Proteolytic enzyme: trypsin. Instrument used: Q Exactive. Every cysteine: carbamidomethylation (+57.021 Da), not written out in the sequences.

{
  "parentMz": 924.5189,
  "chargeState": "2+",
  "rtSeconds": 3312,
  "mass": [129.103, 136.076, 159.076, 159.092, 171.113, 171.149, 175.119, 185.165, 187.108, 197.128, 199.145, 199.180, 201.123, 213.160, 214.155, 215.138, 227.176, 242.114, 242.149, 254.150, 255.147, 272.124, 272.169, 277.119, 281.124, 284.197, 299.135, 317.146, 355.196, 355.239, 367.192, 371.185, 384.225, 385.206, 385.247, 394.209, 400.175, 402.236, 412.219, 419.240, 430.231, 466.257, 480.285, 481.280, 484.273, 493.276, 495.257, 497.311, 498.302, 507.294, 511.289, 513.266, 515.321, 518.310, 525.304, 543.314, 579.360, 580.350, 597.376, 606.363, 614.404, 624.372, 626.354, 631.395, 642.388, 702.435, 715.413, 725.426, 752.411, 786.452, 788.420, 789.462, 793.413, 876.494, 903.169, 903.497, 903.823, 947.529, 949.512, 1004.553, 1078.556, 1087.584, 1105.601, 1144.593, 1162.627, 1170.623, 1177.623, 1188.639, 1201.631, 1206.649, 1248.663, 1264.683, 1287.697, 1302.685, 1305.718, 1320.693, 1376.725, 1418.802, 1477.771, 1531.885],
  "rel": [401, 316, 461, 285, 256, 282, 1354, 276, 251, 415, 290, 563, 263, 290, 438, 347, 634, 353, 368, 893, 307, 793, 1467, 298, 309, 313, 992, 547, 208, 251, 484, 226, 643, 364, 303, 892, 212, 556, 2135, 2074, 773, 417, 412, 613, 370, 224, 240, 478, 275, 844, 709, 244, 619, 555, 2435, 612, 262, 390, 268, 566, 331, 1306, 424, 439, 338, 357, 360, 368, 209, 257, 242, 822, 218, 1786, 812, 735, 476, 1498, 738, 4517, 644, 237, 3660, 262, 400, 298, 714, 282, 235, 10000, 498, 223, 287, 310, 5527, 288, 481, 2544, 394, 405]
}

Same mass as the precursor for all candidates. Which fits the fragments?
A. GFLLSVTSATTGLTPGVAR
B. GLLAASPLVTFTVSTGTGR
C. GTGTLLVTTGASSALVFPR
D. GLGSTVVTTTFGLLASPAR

C, namely GTGTLLVTTGASSALVFPR. Ion matches (b and y): 3 for A, 4 for B, 20 for C and 3 for D.

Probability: 0.99
Identified fragments: 175.119 (y1) | 272.169 (y2) | 419.240 (y3) | 518.310 (y4) | 631.395 (y5) | 702.435 (y6) | 789.462 (y7) | 876.494 (y8) | 947.529 (y9) | 1004.553 (y10) | 1105.601 (y11) | 1206.649 (y12) | 1305.718 (y13) | 1418.802 (y14) | 1531.885 (y15) | 159.076 (b2) | 317.146 (b4) | 430.231 (b5) | 543.314 (b6) | 642.388 (b7) | 255.147 (y2-NH3) | 1087.584 (y11-H2O) | 1188.639 (y12-H2O) | 1287.697 (y13-H2O) | 299.135 (b4-H2O) | 412.219 (b5-H2O) | 525.304 (b6-H2O) | 624.372 (b7-H2O) | 725.426 (b8-H2O) | 402.236 (a5) | 515.321 (a6) | 185.165 (int LV-CO) | 197.128 (int TL-H2O) | 199.180 (int LL-CO) | 201.123 (int VT) | 213.160 (int LV) | 215.138 (int TL) | 227.176 (int LL) | 284.197 (int ALV) | 385.247 (int GTLL)
Likely also present: GVDVTGAAVEYAGEGLLAR, 2+, precursor 924.48. Ions: 272.124 (b3) | 715.413 (y7) | 786.452 (y8) | 949.512 (y9) | 1078.556 (y10) | 1177.623 (y11) | 1248.663 (y12) | 1376.725 (y14) | 1477.771 (y15)